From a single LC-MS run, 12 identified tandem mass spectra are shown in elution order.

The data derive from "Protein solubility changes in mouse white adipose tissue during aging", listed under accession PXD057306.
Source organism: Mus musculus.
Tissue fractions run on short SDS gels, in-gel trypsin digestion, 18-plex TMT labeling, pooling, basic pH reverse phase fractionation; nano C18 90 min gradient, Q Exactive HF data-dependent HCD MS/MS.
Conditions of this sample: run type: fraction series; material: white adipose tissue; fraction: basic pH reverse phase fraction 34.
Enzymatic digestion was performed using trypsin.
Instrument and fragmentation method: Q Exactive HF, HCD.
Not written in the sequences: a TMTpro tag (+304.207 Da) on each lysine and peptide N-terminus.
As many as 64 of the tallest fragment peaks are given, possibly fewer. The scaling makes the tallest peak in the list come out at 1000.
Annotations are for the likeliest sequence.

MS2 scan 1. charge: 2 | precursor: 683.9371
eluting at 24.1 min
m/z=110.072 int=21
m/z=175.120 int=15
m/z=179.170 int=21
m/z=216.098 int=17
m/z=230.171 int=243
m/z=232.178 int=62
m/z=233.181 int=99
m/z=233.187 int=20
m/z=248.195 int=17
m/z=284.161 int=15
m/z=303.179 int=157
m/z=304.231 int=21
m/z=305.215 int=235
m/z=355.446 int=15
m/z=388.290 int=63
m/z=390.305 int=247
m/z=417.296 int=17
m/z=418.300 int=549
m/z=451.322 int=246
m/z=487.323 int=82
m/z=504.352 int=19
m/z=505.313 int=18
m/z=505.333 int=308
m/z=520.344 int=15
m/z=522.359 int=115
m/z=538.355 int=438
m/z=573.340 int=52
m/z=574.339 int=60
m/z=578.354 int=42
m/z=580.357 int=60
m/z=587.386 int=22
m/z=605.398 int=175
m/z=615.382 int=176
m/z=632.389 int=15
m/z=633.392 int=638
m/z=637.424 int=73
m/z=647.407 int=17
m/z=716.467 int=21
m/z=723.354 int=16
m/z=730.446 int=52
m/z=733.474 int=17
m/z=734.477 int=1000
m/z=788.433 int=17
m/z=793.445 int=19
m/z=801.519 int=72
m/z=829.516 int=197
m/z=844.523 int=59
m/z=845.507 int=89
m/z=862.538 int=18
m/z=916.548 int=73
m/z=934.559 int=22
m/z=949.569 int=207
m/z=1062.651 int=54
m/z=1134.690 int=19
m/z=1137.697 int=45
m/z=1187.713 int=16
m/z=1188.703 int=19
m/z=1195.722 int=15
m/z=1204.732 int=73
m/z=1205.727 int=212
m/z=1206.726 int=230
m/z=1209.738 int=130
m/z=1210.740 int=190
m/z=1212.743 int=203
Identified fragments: [(451.322, "y1"), (538.355, "y2"), (637.424, "y3"), (734.477, "y4"), (862.538, "y5"), (949.569, "y6"), (418.300, "b1"), (505.333, "b2"), (633.392, "b3"), (730.446, "b4"), (829.516, "b5"), (916.548, "b6"), (520.344, "y2-H2O"), (716.467, "y4-H2O"), (844.523, "y5-H2O"), (845.507, "y5-NH3"), (487.323, "b2-H2O"), (615.382, "b3-H2O"), (390.305, "a1"), (605.398, "a3"), (801.519, "a5"), (216.098, "internal SQ"), (284.161, "internal PVS"), (305.215, "cleaved tag")]
Candidates: {"LSQPVSK": "99%"}
Calculated mass: 1365.8477 Da
Precursor mass error: +8.7 ppm
Share of listed intensity explained: 67%
Precursor neutral mass: 1365.860 Da

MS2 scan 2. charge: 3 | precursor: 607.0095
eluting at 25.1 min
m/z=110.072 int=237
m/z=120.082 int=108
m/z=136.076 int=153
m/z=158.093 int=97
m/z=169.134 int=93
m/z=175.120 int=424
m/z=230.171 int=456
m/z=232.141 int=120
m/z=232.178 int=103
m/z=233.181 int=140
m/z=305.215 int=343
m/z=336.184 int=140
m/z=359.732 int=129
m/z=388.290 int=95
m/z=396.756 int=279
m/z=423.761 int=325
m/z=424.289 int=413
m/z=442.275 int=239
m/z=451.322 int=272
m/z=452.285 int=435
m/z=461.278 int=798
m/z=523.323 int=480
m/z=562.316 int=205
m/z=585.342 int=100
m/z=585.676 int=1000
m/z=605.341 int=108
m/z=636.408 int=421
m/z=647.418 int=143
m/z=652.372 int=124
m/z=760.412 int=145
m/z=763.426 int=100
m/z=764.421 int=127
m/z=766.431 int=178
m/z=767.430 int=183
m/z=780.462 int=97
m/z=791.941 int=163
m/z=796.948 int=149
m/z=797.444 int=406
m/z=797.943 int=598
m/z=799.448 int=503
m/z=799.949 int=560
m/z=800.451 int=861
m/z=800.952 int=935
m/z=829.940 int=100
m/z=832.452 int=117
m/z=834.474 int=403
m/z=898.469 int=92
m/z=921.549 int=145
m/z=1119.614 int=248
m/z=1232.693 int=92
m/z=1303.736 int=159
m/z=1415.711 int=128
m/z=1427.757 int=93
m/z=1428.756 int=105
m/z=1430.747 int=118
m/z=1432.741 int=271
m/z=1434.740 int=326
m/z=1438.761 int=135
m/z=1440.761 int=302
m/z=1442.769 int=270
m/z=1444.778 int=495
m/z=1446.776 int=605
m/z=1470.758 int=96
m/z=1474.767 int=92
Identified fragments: [(175.120, "y1"), (396.756, "y4++"), (921.549, "y5"), (461.278, "y5++"), (452.285, "b1"), (523.323, "b2"), (636.408, "b3"), (898.469, "b5"), (158.093, "y1-NH3"), (647.418, "y3-NH3"), (1119.614, "y7-CH4SO"), (1232.693, "y8-CH4SO"), (1303.736, "y9-CH4SO"), (834.474, "b5-CH4SO"), (424.289, "a1"), (585.676, "parent-CH4SO+++"), (120.082, "imm. F"), (305.215, "cleaved tag")]
Candidates: {"FALM(ox)DEQGKR": "99%"}
Calculated mass: 1817.9955 Da
Precursor mass error: +6.1 ppm
Share of listed intensity explained: 35%
Precursor neutral mass: 1818.007 Da

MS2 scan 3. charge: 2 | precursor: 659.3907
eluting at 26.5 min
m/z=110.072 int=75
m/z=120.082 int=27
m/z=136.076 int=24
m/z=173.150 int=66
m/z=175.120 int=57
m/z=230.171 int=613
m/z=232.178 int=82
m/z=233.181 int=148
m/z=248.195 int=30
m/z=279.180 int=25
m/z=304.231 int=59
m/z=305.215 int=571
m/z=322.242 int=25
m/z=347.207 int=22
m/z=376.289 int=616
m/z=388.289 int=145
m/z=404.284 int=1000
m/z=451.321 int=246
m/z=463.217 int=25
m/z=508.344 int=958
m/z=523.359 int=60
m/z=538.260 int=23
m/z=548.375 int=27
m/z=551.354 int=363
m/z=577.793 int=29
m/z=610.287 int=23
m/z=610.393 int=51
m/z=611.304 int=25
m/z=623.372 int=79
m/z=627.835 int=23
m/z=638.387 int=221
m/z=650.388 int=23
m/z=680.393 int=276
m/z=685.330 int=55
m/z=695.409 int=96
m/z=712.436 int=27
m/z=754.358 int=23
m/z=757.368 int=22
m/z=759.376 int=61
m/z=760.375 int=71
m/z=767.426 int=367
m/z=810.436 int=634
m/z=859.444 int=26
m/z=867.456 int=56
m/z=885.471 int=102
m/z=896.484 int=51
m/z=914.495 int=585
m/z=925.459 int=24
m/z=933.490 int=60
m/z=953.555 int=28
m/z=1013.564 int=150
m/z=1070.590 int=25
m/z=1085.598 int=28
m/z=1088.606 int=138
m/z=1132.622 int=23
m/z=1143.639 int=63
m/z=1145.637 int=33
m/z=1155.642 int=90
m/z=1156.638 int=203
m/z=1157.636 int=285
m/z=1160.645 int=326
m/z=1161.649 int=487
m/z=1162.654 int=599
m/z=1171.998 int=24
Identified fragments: [(451.321, "y1"), (508.344, "y2"), (623.372, "y3"), (680.393, "y4"), (767.426, "y5"), (914.495, "y6"), (404.284, "b1"), (551.354, "b2"), (638.387, "b3"), (695.409, "b4"), (810.436, "b5"), (867.456, "b6"), (896.484, "y6-H2O"), (376.289, "a1"), (523.359, "a2"), (610.393, "a3"), (650.388, "parent-H2O++"), (120.082, "imm. F"), (305.215, "cleaved tag")]
Candidates: {"VFSGDGK": "99%"}
Calculated mass: 1316.7585 Da
Precursor mass error: +6.3 ppm
Share of listed intensity explained: 58%
Precursor neutral mass: 1316.767 Da

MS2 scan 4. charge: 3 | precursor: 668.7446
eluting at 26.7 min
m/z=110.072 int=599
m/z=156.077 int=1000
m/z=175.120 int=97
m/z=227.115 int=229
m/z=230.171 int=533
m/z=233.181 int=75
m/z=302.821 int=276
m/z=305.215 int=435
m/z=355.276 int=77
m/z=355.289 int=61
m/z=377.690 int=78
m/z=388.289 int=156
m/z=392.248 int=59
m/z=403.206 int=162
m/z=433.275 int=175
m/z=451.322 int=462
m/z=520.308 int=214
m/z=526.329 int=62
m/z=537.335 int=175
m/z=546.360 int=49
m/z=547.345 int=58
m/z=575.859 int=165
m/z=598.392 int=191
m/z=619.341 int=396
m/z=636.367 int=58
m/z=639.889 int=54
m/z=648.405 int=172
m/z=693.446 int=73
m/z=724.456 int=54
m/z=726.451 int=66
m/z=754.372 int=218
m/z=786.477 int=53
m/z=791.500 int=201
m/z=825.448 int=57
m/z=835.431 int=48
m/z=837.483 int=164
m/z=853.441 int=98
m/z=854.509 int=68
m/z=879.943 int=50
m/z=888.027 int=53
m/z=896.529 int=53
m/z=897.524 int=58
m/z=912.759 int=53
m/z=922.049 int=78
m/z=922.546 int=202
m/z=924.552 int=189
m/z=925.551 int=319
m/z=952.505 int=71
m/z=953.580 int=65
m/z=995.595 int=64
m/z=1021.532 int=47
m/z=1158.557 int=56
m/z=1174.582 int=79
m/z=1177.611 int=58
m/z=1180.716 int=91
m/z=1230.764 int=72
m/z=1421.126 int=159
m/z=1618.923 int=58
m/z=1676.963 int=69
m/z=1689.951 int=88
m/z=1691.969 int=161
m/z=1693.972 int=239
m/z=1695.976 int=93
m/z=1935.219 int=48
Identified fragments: [(451.322, "y1"), (598.392, "y2"), (726.451, "y3"), (854.509, "y4"), (953.580, "y5"), (693.446, "y6++"), (786.477, "y8++"), (433.275, "b1"), (619.341, "b3"), (526.329, "b4++"), (575.859, "b5++"), (639.889, "b6++"), (837.483, "y4-NH3"), (305.215, "cleaved tag")]
Candidates: {"QADKVQQFK": "99%"}
Calculated mass: 2003.1985 Da
Precursor mass error: +6.7 ppm
Share of listed intensity explained: 25%
Precursor neutral mass: 2003.212 Da

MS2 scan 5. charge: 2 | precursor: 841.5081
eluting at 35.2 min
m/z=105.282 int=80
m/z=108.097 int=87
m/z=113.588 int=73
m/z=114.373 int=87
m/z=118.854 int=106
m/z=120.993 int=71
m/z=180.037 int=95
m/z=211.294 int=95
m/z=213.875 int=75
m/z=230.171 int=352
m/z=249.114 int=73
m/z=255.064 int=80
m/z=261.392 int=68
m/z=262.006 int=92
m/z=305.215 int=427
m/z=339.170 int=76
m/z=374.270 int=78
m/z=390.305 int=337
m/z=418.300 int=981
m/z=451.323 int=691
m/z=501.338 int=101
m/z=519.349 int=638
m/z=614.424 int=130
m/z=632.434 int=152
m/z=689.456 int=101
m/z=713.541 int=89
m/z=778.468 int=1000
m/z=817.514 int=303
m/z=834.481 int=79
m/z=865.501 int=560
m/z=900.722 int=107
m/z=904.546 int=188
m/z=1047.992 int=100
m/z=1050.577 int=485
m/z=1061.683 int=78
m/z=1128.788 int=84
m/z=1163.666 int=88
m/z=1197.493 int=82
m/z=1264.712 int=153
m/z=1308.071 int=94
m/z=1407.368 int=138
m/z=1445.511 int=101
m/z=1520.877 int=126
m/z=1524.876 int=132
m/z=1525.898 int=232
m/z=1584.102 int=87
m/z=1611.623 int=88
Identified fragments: [(451.323, "y1"), (778.468, "y4"), (865.501, "y5"), (1050.577, "y7"), (1163.666, "y8"), (1264.712, "y9"), (418.300, "b1"), (519.349, "b2"), (632.434, "b3"), (689.456, "b4"), (817.514, "b5"), (904.546, "b6"), (501.338, "b2-H2O"), (614.424, "b3-H2O"), (390.305, "a1"), (305.215, "cleaved tag")]
Candidates: {"ITIGQSPTEK": "99%"}
Calculated mass: 1680.9907 Da
Precursor mass error: +6.5 ppm
Share of listed intensity explained: 66%
Precursor neutral mass: 1681.002 Da

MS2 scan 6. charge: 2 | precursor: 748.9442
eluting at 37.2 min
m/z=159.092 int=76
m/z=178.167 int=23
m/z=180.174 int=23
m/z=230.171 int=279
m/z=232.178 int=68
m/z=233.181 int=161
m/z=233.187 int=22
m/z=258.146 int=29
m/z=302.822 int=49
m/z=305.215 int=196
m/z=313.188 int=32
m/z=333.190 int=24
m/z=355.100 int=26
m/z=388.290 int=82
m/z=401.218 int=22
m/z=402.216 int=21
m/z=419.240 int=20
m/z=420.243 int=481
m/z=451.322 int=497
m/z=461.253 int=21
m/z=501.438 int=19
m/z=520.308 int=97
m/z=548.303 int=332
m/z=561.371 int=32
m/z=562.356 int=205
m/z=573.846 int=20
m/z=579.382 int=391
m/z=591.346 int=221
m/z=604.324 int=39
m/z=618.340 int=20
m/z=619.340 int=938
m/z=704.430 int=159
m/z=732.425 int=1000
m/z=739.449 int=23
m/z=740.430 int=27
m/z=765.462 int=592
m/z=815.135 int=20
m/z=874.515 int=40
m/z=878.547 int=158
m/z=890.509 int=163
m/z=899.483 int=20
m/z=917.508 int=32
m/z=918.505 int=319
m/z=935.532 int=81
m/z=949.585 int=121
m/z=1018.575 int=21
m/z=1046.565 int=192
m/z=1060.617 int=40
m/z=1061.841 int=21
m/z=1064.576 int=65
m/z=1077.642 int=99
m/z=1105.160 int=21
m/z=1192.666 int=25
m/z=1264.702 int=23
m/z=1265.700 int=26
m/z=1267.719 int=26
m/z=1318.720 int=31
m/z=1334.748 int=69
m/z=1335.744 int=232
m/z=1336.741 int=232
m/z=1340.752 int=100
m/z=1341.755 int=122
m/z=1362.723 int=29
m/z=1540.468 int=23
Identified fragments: [(451.322, "y1"), (579.382, "y2"), (765.462, "y3"), (878.547, "y4"), (949.585, "y5"), (1077.642, "y6"), (420.243, "b1"), (548.303, "b2"), (619.340, "b3"), (732.425, "b4"), (918.505, "b5"), (1046.565, "b6"), (561.371, "y2-H2O"), (562.356, "y2-NH3"), (1060.617, "y6-NH3"), (520.308, "a2"), (591.346, "a3"), (704.430, "a4"), (890.509, "a5"), (1018.575, "a6"), (740.430, "parent-NH3++"), (313.188, "internal QAL"), (159.092, "imm. W"), (305.215, "cleaved tag")]
Candidates: {"DQALWQK": "99%"}
Calculated mass: 1495.8644 Da
Precursor mass error: +6.3 ppm
Share of listed intensity explained: 74%
Precursor neutral mass: 1495.874 Da

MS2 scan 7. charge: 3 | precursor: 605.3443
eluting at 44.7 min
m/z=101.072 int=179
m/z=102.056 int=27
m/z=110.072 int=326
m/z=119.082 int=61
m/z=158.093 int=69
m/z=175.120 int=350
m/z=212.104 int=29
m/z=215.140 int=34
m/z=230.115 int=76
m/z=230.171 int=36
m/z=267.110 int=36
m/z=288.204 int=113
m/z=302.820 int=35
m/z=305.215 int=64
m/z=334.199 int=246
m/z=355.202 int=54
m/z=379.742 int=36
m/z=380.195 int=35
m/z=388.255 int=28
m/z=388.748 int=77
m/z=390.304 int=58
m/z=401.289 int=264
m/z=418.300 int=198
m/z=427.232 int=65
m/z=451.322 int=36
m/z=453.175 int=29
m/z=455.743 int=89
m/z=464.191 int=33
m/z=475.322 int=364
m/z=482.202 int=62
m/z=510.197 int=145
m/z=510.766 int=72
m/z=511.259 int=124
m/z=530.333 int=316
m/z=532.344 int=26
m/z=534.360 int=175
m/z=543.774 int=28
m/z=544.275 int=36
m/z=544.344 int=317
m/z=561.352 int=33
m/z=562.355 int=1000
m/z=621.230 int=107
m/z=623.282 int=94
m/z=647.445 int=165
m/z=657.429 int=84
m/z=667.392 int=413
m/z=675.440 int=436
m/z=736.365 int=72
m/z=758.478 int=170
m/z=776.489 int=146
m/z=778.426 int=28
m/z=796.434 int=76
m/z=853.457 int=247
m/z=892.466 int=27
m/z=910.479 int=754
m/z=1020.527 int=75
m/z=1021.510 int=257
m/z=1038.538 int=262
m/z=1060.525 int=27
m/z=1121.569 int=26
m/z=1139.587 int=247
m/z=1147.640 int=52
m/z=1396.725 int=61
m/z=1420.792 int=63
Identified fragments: [(175.120, "y1"), (288.204, "y2"), (401.289, "y3"), (530.333, "y4"), (667.392, "y5"), (334.199, "y5++"), (796.434, "y6"), (853.457, "y7"), (427.232, "y7++"), (910.479, "y8"), (455.743, "y8++"), (1038.538, "y9"), (1139.587, "y10"), (1396.725, "y13"), (418.300, "b1"), (475.322, "b2"), (562.355, "b3"), (675.440, "b4"), (776.489, "b5"), (1147.640, "b9"), (158.093, "y1-NH3"), (778.426, "y6-H2O"), (892.466, "y8-H2O"), (1020.527, "y9-H2O"), (1021.510, "y9-NH3"), (510.766, "y9-H2O++"), (511.259, "y9-NH3++"), (1121.569, "y10-H2O"), (544.344, "b3-H2O"), (657.429, "b4-H2O"), (758.478, "b5-H2O"), (390.304, "a1"), (534.360, "a3"), (647.445, "a4"), (212.104, "internal TQ-H2O"), (215.140, "internal LT"), (230.115, "internal TQ"), (267.110, "internal EH"), (380.195, "internal HEI"), (453.175, "internal GEHE"), (101.072, "imm. Q"), (102.056, "imm. E"), (110.072, "imm. H"), (305.215, "cleaved tag")]
Candidates: {"LGSLTQGGEHEILR": "99%"}
Calculated mass: 1813.0019 Da
Precursor mass error: +5.1 ppm
Share of listed intensity explained: 88%
Precursor neutral mass: 1813.011 Da

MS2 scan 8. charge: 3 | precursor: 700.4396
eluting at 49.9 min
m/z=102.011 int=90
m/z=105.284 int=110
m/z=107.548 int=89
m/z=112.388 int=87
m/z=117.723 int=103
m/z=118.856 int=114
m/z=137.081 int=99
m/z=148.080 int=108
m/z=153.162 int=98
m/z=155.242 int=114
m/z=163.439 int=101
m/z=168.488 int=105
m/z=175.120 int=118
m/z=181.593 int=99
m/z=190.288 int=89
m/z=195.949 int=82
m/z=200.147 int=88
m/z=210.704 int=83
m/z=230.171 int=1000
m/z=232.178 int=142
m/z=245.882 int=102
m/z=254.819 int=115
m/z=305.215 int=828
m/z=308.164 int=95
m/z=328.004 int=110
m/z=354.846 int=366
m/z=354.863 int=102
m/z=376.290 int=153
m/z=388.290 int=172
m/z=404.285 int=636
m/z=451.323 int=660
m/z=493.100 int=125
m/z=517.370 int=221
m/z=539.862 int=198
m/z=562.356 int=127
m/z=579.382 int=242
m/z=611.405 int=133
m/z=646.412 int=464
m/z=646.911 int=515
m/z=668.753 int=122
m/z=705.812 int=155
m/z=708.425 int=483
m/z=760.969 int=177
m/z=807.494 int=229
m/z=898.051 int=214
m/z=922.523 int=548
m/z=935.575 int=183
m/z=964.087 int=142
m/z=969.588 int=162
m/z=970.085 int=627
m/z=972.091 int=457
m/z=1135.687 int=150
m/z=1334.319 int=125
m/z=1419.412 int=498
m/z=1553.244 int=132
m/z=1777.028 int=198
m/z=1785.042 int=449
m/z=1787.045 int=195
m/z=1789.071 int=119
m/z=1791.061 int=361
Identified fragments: [(451.323, "y1"), (579.382, "y2"), (708.425, "y3"), (807.494, "y4"), (922.523, "y5"), (404.285, "b1"), (517.370, "b2"), (646.412, "b3"), (539.862, "b4++"), (646.911, "b6++"), (760.969, "b8++"), (562.356, "y2-NH3"), (376.290, "a1"), (305.215, "cleaved tag")]
Candidates: {"VLEKVDVEQK": "99%"}
Calculated mass: 2098.2819 Da
Precursor mass error: +7.2 ppm
Share of listed intensity explained: 39%
Precursor neutral mass: 2098.297 Da

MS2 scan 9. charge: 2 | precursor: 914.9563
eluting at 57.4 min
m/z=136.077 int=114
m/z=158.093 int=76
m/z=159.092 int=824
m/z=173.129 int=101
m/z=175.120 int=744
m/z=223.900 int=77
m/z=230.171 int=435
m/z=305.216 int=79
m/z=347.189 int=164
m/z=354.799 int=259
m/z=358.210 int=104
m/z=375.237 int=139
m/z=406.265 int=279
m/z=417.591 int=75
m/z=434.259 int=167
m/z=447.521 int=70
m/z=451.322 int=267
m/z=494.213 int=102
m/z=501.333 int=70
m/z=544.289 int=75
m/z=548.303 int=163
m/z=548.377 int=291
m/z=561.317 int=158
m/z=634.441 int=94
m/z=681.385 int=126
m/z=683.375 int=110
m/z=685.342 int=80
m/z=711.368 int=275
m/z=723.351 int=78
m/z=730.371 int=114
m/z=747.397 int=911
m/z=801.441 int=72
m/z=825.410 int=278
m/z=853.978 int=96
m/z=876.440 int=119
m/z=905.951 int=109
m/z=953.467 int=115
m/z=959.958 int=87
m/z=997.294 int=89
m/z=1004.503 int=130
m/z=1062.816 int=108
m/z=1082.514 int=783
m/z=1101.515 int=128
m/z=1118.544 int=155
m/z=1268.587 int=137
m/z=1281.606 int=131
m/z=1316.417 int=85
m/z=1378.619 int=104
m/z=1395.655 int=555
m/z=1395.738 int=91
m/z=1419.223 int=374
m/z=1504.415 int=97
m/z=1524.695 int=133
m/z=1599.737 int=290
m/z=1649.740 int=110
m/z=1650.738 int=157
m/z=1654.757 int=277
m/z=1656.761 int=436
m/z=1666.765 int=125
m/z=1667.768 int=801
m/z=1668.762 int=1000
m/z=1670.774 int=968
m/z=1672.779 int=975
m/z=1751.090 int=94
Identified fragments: [(175.120, "y1"), (375.237, "y3"), (561.317, "y4"), (747.397, "y5"), (876.440, "y6"), (1004.503, "y7"), (1118.544, "y8"), (1281.606, "y9"), (1395.655, "y10"), (434.259, "b1"), (548.303, "b2"), (711.368, "b3"), (825.410, "b4"), (953.467, "b5"), (1082.514, "b6"), (1268.587, "b7"), (158.093, "y1-NH3"), (358.210, "y3-NH3"), (544.289, "y4-NH3"), (730.371, "y5-NH3"), (1101.515, "y8-NH3"), (1378.619, "y10-NH3"), (406.265, "a1"), (683.375, "a3"), (905.951, "parent-H2O++"), (136.077, "imm. Y"), (159.092, "imm. W"), (305.216, "cleaved tag")]
Candidates: {"ENYNQEWWSLR": "99%"}
Calculated mass: 1827.8865 Da
Precursor mass error: +6.3 ppm
Share of listed intensity explained: 45%
Precursor neutral mass: 1827.898 Da

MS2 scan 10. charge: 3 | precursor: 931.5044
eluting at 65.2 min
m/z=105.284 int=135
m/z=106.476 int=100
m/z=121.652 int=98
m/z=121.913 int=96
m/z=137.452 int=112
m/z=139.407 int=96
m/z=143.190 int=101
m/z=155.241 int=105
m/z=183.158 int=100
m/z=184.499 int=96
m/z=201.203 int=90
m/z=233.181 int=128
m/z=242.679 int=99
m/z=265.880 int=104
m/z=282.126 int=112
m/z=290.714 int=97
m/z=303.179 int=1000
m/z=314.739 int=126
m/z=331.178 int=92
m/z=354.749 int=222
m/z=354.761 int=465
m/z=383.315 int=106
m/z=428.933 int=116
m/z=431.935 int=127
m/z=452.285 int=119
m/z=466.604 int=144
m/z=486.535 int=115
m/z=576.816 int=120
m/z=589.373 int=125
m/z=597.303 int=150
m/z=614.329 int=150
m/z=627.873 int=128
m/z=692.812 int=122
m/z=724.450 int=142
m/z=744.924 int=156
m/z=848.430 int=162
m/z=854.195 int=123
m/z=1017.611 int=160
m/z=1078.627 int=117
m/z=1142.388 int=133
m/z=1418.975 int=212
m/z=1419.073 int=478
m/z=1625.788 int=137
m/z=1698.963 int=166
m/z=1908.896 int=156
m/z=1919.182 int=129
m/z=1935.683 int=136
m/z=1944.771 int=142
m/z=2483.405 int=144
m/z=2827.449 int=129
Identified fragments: [(303.179, "y2"), (614.329, "y5"), (848.430, "y7"), (1625.788, "y14"), (1908.896, "y17"), (452.285, "b1"), (627.873, "b6++"), (744.924, "b8++"), (597.303, "y5-NH3")]
Candidates: {"FKPGESSFVEEVAYPVDQR": "90%"}
Calculated mass: 2791.4678 Da
Precursor mass error: +8.4 ppm
Share of listed intensity explained: 27%
Precursor neutral mass: 2791.491 Da

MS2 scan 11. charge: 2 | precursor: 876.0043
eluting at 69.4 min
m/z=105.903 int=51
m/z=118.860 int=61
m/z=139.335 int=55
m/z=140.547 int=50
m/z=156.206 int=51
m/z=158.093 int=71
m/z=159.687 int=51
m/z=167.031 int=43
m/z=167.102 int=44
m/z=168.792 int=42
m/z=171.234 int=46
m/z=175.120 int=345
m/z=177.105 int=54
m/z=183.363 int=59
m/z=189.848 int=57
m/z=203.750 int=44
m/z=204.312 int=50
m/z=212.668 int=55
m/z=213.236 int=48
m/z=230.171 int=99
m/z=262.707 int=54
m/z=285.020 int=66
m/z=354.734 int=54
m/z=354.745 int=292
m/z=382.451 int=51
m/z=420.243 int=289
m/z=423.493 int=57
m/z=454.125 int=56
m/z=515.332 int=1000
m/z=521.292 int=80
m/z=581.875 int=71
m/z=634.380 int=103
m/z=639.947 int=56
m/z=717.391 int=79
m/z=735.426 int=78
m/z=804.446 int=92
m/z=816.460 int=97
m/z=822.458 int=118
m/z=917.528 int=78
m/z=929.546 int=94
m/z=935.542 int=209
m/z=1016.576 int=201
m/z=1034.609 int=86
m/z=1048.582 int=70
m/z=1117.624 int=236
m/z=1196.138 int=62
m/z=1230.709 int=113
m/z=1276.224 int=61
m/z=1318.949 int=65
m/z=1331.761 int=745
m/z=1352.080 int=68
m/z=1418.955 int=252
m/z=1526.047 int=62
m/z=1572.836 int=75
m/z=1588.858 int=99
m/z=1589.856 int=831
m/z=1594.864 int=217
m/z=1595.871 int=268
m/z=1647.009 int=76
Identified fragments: [(175.120, "y1"), (515.332, "y4"), (717.391, "y6"), (816.460, "y7"), (929.546, "y8"), (1016.576, "y9"), (1117.624, "y10"), (1230.709, "y11"), (1331.761, "y12"), (420.243, "b1"), (521.292, "b2"), (634.380, "b3"), (735.426, "b4"), (822.458, "b5"), (935.542, "b6"), (1034.609, "b7"), (158.093, "y1-NH3"), (804.446, "b5-H2O"), (917.528, "b6-H2O")]
Candidates: {"DTITSIVSDLNIR": "99%"}
Calculated mass: 1749.9797 Da
Precursor mass error: +8.2 ppm
Share of listed intensity explained: 51%
Precursor neutral mass: 1749.994 Da

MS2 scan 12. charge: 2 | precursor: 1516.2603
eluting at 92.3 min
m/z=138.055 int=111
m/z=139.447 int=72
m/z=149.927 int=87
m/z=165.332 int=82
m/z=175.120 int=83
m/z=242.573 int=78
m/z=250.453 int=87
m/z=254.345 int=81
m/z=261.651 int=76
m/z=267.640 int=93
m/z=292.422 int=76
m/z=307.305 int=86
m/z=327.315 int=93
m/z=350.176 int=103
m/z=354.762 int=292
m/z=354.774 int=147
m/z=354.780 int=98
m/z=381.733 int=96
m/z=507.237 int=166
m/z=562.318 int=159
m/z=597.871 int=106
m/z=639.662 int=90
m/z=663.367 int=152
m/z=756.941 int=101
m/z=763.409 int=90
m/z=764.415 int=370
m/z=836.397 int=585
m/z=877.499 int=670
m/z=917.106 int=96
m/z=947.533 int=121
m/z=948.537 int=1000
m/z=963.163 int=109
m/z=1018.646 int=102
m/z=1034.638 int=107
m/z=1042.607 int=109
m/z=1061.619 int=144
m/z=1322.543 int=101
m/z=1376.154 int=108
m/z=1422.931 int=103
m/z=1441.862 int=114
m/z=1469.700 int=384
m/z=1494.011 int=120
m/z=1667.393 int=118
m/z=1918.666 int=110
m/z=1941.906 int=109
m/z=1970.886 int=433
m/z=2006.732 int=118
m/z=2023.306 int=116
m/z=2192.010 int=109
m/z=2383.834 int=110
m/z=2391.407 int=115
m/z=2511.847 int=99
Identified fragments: [(175.120, "y1"), (507.237, "y4"), (836.397, "y7"), (1469.700, "y12"), (1970.886, "y17"), (562.318, "b3"), (663.367, "b4"), (764.415, "b5"), (877.499, "b6"), (948.537, "b7"), (1061.619, "b8")]
Candidates: {"GAETTLALPMASDLELYDVTENSMR": "90%"}
Calculated mass: 3030.4850 Da
Precursor mass error: +6.9 ppm
Share of listed intensity explained: 49%
Precursor neutral mass: 3030.506 Da